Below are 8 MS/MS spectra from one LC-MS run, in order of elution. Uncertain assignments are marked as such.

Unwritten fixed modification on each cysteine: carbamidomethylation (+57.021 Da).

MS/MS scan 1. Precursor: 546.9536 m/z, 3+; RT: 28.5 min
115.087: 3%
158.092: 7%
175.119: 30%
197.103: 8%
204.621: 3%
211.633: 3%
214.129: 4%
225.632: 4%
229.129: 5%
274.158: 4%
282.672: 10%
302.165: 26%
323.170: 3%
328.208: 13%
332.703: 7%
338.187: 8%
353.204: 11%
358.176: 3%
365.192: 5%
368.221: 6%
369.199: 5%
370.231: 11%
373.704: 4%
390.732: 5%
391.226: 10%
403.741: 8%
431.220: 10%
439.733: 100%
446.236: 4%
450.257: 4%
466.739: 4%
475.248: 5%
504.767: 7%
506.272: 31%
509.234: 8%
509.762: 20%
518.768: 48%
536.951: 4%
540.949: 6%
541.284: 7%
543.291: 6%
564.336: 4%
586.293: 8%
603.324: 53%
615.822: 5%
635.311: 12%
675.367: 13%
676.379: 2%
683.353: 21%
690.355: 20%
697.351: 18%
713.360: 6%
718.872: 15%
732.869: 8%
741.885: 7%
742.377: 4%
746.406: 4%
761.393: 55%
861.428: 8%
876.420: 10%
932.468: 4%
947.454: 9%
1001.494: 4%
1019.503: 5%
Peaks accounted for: 175.119 y1 +R, 506.272 y4 +PYA, 603.324 y5 +P, 302.165 y5++, 690.355 y6 +S, 761.393 y7 +A, 876.420 y8 +D, 947.454 y9 +A, 635.311 y12++ +PPQ, 713.360 y13++ +R, 214.129 b2 +GR, 370.231 b3 +R, 564.336 b5 +PP, 282.672 b5++, 439.733 b8++ +QAD, 475.248 b9++ +A, 518.768 b10++ +S, 615.822 b12++ +PP, 697.351 b13++ +Y, 732.869 b14++ +A, 158.092 y1-NH3, 229.129 y2-NH3, 586.293 y5-NH3, 197.103 b2-NH3, 353.204 b3-NH3, 450.257 b4-NH3, 225.632 b4-NH3++, 274.158 b5-NH3++, 675.367 b6-NH3, 338.187 b6-NH3++, 746.406 b7-NH3, 373.704 b7-NH3++, 861.428 b8-NH3, 431.220 b8-NH3++, 932.468 b9-NH3, 466.739 b9-NH3++, 1019.503 b10-NH3, 509.762 b10-H2O++, 540.949 precursor-H2O+++, 323.170 internal PPQ, 358.176 internal PPY, 509.234 internal PPQAD, 541.284 precursor-H2O+++ isotope
Possible identities:
1. GRRPPQADASPPYAR [0.99]
Modified residues: none
Chemical formula: C70H111N25O21
Observed mass: 1637.839 Da
Residues the ladder does not order: G1-R2

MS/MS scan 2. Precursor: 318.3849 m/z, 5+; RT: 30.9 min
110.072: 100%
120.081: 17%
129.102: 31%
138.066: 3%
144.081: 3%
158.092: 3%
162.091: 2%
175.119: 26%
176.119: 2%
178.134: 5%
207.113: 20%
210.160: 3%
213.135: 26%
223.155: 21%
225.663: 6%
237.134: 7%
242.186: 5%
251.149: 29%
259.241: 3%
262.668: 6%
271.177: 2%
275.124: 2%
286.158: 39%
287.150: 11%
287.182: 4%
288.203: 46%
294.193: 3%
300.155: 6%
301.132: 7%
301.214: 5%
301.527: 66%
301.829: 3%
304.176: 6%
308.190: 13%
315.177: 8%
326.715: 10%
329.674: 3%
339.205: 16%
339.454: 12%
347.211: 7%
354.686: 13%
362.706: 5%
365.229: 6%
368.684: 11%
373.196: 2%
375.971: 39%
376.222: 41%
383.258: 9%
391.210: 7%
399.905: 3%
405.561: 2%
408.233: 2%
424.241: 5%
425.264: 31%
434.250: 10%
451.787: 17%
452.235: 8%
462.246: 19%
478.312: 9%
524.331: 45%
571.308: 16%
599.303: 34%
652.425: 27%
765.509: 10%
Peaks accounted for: 175.119 y1 +R, 288.203 y2 +L, 425.264 y3 +H, 213.135 y3++, 524.331 y4 +V, 262.668 y4++, 652.425 y5 +K, 326.715 y5++, 765.509 y6 +L, 383.258 y6++, 451.787 y7++ +H, 301.527 y7+++, 347.211 y8+++ +H, 399.905 y10+++ +SA, 391.210 b3 +SFR, 158.092 y1-NH3, 271.177 y2-NH3, 408.233 y3-NH3, 373.196 b3-H2O, 207.113 a2, 223.155 internal HL-CO, 237.134 internal VH, 242.186 internal LK, 251.149 internal HL, 275.124 internal HH, 304.176 internal FR, 315.177 internal RSA, 365.229 internal KVH, 452.235 internal RSAH, 462.246 internal FRSA, 478.312 internal HLKV, 110.072 imm. H, 120.081 imm. F
Possible identities:
1. SFRSAHHLKVHLR [0.99]
Modified residues: none
Chemical formula: C71H114N26O16
Observed mass: 1586.888 Da
Residues the ladder does not order: S1-R3, S4-A5

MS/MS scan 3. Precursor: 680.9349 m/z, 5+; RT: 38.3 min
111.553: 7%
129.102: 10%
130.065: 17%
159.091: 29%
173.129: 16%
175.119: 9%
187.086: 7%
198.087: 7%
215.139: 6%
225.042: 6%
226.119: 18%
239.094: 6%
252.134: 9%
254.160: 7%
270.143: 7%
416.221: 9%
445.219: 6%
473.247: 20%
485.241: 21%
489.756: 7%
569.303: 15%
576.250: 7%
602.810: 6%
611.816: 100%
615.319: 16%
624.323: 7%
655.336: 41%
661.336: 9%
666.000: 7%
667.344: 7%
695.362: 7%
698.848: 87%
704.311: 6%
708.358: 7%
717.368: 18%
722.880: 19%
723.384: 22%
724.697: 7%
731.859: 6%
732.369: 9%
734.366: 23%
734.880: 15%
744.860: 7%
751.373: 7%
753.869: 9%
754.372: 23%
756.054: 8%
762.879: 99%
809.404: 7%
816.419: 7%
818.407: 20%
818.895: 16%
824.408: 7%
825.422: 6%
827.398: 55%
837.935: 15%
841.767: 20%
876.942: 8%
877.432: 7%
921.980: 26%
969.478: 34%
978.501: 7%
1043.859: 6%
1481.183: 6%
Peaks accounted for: 175.119 y1 +R, 416.221 y4 +PGS, 473.247 y5 +G, 969.478 y11, 485.241 y11++, 611.816 y13++ +PR, 655.336 y14++ +S, 698.848 y15++ +S, 734.366 y16++ +A, 762.879 y17++ +G, 827.398 y18++ +E, 876.942 y19++ +V, 731.859 b16++, 602.810 y13-H2O++, 753.869 y17-H2O++, 754.372 y17-NH3++, 818.407 y18-H2O++, 818.895 y18-NH3++, 198.087 b3-H2O, 226.119 internal PQ, 252.134 internal PAT-H2O, 254.160 internal PR, 270.143 internal PAT, 569.303 internal PQSGAK, 159.091 imm. W
Possible identities:
1. GSAPQSGAKPSPQPATWVEGASSPRPPSSGAGPGSR [0.90]
Modified residues: none
Chemical formula: C144H226N46O50
Observed mass: 3399.638 Da
Residues the ladder does not order: G1-T16, P24-R25, P26-A31, P33-S35

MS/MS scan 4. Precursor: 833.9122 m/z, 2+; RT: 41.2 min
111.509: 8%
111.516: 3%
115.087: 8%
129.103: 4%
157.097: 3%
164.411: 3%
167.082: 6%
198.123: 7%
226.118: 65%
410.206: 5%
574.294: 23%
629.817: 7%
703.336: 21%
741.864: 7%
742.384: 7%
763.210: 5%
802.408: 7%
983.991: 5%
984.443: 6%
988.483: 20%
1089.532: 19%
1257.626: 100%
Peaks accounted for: 574.294 y6, 703.336 y7 +E, 802.408 y8 +V, 988.483 y9 +W, 1089.532 y10 +T, 1257.626 y12 +PA, 741.864 y14++ +PQ, 410.206 b4, 167.082 b2-H2O, 157.097 a2, 198.123 internal PQ-CO, 226.118 internal PQ
Possible identities:
1. PSPQPATWVEGASSPR [0.90]
Modified residues: none
Chemical formula: C73H111N21O24
Observed mass: 1665.810 Da
Residues the ladder does not order: P1-S2, P3-Q4, P5-A6, G11-R16

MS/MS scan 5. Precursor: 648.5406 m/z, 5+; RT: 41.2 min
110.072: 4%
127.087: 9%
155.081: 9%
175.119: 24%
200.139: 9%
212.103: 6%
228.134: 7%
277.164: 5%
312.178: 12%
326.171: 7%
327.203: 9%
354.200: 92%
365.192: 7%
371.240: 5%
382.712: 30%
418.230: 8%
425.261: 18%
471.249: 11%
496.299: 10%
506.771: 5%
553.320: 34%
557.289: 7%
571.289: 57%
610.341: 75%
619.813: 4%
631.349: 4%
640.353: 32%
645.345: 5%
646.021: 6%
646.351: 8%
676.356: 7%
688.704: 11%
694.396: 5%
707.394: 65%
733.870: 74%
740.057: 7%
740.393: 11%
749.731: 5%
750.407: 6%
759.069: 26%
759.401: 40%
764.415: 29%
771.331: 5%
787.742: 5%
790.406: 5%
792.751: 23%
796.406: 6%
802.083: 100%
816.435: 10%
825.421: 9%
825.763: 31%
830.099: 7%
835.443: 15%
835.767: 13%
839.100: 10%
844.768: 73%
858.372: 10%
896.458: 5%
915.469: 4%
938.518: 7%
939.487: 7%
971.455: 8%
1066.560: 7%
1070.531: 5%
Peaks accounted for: 175.119 y1 +R, 312.178 y2 +H, 425.261 y3 +L, 496.299 y4 +A, 553.320 y5 +G, 277.164 y5++, 610.341 y6 +G, 707.394 y7 +P, 354.200 y7++, 764.415 y8 +G, 382.712 y8++, 418.230 y9++ +A, 371.240 b3 +TLR, 471.249 b9++, 506.771 b10++ +A, 571.289 b11++ +E, 619.813 b12++ +P, 676.356 b13++ +L, 733.870 b14++ +D, 790.406 b15++ +L, 646.021 b18+++ +SLR, 688.704 b20+++ +AG, 740.057 b22+++ +PG, 759.069 b23+++ +G, 802.083 b24+++ +E, 825.763 b25+++ +A, 844.768 b26+++ +G, 825.421 b16-NH3++, 127.087 internal GP-CO, 155.081 internal GP, 212.103 internal GPG, 326.171 internal PLD, 110.072 imm. H, 646.351 b18+++ isotope, 740.393 b22+++ isotope, 759.401 b23+++ isotope
Possible identities:
1. TLRNGRGGEAEPLDLSLRAGPGGEAGPGGALHR [0.99]
Modified residues: none
Chemical formula: C135H224N48O45
Observed mass: 3237.667 Da
Residues the ladder does not order: T1-R3, N4-E9, S16-R18, A19-G20, P21-G22

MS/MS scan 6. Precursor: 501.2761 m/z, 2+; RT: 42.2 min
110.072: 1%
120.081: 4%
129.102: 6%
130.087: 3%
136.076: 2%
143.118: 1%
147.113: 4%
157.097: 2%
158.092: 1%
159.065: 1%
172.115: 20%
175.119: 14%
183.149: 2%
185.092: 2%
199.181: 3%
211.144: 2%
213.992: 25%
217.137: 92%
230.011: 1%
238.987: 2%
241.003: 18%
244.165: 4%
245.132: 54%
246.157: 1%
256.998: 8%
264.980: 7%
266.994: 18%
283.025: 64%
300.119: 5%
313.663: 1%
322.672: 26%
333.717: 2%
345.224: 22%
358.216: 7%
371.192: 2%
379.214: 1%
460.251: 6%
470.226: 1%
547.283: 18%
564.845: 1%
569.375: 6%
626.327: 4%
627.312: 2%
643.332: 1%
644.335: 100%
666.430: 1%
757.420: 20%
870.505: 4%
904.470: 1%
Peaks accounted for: 175.119 y1 +R, 246.157 y2 +A, 345.224 y3 +V, 460.251 y4 +D, 547.283 y5 +S, 644.335 y6 +P, 322.672 y6++, 757.420 y7 +L, 379.214 y7++, 870.505 y8 +L, 245.132 b2 +ML, 358.216 b3 +L, 158.092 y1-NH3, 626.327 y6-H2O, 627.312 y6-NH3, 313.663 y6-H2O++, 217.137 a2, 157.097 internal PS-CO, 183.149 internal LP-CO, 185.092 internal PS, 211.144 internal LP, 300.119 internal PSD, 470.226 internal PSDVA
Possible identities:
1. MLLPSDVAR [0.99]
Modified residues: none
Chemical formula: C43H76N12O13S
Observed mass: 1000.538 Da
Residues the ladder does not order: none

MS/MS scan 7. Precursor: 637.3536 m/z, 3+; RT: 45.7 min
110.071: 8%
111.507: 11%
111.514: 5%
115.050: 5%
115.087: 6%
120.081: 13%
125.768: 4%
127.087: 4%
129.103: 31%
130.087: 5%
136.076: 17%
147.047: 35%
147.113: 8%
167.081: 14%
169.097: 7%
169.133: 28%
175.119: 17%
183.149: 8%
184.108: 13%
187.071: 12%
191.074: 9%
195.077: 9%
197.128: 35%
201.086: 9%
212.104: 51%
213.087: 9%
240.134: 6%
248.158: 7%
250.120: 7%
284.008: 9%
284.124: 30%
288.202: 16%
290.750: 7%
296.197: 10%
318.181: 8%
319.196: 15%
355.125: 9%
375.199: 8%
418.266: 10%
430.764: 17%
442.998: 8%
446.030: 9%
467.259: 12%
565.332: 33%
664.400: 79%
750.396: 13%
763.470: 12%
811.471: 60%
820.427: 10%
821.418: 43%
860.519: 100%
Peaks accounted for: 147.113 y1 +K, 248.158 y2 +T, 319.196 y3 +A, 418.266 y4 +V, 565.332 y5 +F, 664.400 y6 +V, 763.470 y7 +V, 860.519 y8 +P, 430.764 y8++, 129.103 y1-H2O, 130.087 y1-NH3, 240.134 b2-NH3, 467.259 b4-NH3, 318.181 b6-NH3++, 375.199 b7-H2O++, 820.427 b8-H2O, 821.418 b8-NH3, 169.097 internal PA, 169.133 internal PV-CO, 184.108 internal NP-CO, 187.071 internal AD, 197.128 internal PV, 212.104 internal NP, 284.124 internal PAD, 296.197 internal PVV
Possible identities:
1. QKLNPADAPNPVVFVATK picked at isotope +1 [0.70]
2. QKLNPADAPN[Deamidated]PVVFVATK [0.15]
Observed mass: 1909.039 Da (M+1 peak)

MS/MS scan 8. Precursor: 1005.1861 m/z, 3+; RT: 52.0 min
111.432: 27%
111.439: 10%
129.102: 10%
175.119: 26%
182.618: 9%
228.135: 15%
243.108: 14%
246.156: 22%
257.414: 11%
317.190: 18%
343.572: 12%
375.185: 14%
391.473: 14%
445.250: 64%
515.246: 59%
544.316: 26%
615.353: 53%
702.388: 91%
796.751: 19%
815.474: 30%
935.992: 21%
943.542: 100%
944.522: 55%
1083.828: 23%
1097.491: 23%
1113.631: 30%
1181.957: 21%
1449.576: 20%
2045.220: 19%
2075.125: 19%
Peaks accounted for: 175.119 y1 +R, 246.156 y2 +A, 317.190 y3 +A, 445.250 y4 +Q, 544.316 y5 +V, 615.353 y6 +A, 702.388 y7 +S, 815.474 y8 +L, 943.542 y9 +Q, 1113.631 y11 +GI, 228.135 b2 +VQ, 243.108 internal QN
Possible identities:
1. VQNTSLEAIVQNASSDNQGIQLSAVQAAR picked at isotope +1 [0.85]
Modified residues: none
Chemical formula: C124H210N40O47
Observed mass: 3012.536 Da (M+1 peak)
Residues the ladder does not order: V1-Q2, N3-Q18, G19-I20

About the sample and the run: Sample organism: Homo sapiens. Enzymatic digestion was performed using trypsin. Fragmentation: HCD.